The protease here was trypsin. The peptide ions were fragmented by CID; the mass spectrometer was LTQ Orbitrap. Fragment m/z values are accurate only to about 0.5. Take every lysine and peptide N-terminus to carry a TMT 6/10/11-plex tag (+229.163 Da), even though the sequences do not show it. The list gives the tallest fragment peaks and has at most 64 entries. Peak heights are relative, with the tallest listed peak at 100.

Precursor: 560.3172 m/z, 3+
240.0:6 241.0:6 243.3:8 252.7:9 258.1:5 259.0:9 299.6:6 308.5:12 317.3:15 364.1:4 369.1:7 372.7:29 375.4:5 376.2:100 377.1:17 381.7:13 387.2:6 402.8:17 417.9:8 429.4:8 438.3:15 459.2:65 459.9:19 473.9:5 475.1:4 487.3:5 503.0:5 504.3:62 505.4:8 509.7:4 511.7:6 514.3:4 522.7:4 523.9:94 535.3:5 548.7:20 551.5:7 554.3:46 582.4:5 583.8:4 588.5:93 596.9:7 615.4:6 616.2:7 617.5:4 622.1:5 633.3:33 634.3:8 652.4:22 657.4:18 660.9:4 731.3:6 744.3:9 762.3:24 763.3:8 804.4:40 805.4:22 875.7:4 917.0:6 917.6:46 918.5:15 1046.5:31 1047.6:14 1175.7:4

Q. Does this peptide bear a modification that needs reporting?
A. None.

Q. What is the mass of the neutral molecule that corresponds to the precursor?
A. 1677.930 Da; that is (m/z − 1.00728) times 3.

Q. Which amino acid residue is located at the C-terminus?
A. Lysine, written K.

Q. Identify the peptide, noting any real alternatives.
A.
#1 LADQFLEEQK (99%)

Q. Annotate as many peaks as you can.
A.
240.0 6 ?
241.0 6 ?
243.3 8 ?
252.7 9 y2++
258.1 5 ?
259.0 9 ?
299.6 6 ?
308.5 12 ?
317.3 15 y3++
364.1 4 ?
369.1 7 ?
372.7 29 ?
375.4 5 ?
376.2 100 y1
377.1 17 y1 isotope
381.7 13 y4++
387.2 6 ?
402.8 17 b5++
417.9 8 ?
429.4 8 ?
438.3 15 y5++
459.2 65 b6++
459.9 19 ?
473.9 5 ?
475.1 4 ?
487.3 5 y2-NH3
503.0 5 ?
504.3 62 y2
505.4 8 y2 isotope
509.7 4 ?
511.7 6 y6++
514.3 4 ?
522.7 4 ?
523.9 94 b7++
535.3 5 ?
548.7 20 ?
551.5 7 ?
554.3 46 prec-H2O+++
582.4 5 ?
583.8 4 ?
588.5 93 b8++
596.9 7 ?
615.4 6 y3-H2O
616.2 7 ?
617.5 4 ?
622.1 5 ?
633.3 33 y3
634.3 8 y3 isotope
652.4 22 b9++
657.4 18 b4
660.9 4 ?
731.3 6 ?
744.3 9 y4-H2O
762.3 24 y4
763.3 8 y4 isotope
804.4 40 b5
805.4 22 b5 isotope
875.7 4 ?
917.0 6 ?
917.6 46 b6
918.5 15 b6 isotope
1046.5 31 b7
1047.6 14 b7 isotope
1175.7 4 b8

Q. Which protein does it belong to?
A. Protein GOLM2 (GOLM2, Q6P4E1), residues 183 to 192.

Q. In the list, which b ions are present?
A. b4, b5, b6, b7, b8 and b9.

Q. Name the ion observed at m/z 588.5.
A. It is b8++ at m/z 588.5: the first 8 residues (LADQFLEE), charge 2+.